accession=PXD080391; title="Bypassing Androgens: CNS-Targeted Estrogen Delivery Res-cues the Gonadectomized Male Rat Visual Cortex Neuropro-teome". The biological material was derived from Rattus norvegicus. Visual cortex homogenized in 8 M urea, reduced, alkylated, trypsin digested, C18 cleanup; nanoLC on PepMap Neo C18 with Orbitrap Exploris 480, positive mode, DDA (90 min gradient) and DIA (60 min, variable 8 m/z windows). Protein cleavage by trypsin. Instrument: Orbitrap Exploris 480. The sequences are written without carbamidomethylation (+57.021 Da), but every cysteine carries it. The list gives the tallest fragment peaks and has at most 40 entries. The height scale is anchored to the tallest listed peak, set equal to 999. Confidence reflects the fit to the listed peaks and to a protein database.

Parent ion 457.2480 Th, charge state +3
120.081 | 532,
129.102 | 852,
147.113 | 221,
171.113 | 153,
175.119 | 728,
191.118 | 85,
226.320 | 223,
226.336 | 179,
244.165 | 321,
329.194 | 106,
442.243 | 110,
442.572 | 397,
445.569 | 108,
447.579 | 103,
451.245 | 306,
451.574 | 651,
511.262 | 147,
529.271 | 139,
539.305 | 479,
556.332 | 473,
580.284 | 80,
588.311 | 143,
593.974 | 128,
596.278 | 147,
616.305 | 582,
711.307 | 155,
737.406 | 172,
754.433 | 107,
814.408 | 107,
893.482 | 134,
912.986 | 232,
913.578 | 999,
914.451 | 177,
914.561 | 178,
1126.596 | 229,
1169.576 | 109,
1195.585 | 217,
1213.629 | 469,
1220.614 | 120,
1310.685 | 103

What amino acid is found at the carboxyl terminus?
Arginine, R.

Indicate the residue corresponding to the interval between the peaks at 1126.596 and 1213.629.
The step is 87.033; serine (S) has residue mass 87.032 and matches it.

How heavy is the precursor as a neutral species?
Applying (m/z − 1.00728) × 3 yields 1368.722 Da.

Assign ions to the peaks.
175.119 is y1, 329.194 is y5++, 442.243 is b4, 451.245 is precursor-H2O+++, 451.574 is precursor-NH3+++, 511.262 is b5-H2O, 529.271 is b5, 539.305 is y4-NH3, 556.332 is y4, 588.311 is a6, 616.305 is b6, 737.406 is y6-NH3, 754.433 is y6, 814.408 is b8, 1126.596 is y10, 1213.629 is y11

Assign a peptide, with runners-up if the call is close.
RSPTSSPTPQRR (99%)

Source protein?
Dynamin-1 (Dnm1, P21575), residues 773 to 784.